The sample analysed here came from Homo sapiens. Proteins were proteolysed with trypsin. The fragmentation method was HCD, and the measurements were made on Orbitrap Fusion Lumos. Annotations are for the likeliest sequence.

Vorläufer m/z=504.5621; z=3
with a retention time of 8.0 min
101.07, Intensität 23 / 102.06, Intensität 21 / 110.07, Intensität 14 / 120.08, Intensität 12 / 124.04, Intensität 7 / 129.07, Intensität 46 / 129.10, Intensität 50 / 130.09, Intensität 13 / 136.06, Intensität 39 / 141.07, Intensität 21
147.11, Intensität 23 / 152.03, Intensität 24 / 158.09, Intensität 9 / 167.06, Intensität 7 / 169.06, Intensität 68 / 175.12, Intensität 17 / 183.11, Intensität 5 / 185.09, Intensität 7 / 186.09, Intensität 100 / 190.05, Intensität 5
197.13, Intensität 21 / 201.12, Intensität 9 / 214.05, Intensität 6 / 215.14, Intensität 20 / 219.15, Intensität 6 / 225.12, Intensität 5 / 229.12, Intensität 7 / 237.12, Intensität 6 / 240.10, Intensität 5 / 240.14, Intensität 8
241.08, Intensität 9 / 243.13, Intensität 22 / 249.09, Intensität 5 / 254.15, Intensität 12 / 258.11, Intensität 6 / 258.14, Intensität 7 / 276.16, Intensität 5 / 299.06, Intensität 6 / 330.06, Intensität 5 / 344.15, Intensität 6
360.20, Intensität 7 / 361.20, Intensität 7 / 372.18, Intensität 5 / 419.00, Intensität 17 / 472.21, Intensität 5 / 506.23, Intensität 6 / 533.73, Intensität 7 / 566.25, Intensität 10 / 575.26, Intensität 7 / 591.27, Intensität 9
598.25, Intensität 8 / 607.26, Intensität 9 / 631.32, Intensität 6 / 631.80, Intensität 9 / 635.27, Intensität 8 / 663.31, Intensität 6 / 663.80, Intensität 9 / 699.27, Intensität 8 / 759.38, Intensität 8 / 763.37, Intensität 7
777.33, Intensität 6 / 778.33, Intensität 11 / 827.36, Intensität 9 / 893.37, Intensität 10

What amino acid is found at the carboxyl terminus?
Lysine, written K.

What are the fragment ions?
[(147.11, "y1 +K"), (276.16, "y2 +E"), (699.27, "y5 +EM(ox)M(ox)"), (827.36, "y6 +K"), (607.26, "y9(2+) +EEQ"), (663.80, "y10(2+) +I"), (186.09, "b2 +GQ"), (129.10, "y1-H2O"), (130.09, "y1-NH3"), (258.14, "y2-H2O"), (506.23, "y4-CH4SO"), (635.27, "y5-CH4SO"), (763.37, "y6-CH4SO"), (533.73, "y8-H2O(2+)"), (575.26, "y9-CH4SO(2+)"), (598.25, "y9-H2O(2+)"), (631.80, "y10-CH4SO(2+)"), (169.06, "b2-NH3"), (158.09, "a2"), (372.18, "internal IEE"), (101.07, "imm. Q"), (102.06, "imm. E")]

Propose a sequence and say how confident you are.
GQIEEQKEM(ox)M(ox)EK, 0.99

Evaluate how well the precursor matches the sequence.
theoretical_mz=504.5621; error=+0.1 ppm.